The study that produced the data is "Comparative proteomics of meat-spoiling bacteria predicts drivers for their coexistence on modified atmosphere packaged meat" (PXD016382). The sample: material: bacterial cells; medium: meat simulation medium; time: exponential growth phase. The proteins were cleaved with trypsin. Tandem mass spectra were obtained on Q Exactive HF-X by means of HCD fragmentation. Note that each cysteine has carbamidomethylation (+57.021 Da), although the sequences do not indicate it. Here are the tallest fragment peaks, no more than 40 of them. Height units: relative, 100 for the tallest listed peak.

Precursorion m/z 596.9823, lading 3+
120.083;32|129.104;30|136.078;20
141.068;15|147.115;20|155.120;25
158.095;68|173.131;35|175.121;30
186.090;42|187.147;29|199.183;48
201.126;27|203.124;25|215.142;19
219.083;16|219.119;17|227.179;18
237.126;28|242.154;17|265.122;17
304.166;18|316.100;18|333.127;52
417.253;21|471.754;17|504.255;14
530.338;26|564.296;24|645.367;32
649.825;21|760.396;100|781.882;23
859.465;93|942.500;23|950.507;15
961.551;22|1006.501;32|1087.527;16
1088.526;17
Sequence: LLTYLDEEHIQGTEK [0.60]
Neutral mass: 1787.925 Da
Assignments:
* 147.115 = y1
* 649.825 = y11^2
* 781.882 = y13^2
* 227.179 = b2
* 199.183 = a2
* 136.078 = immonium Y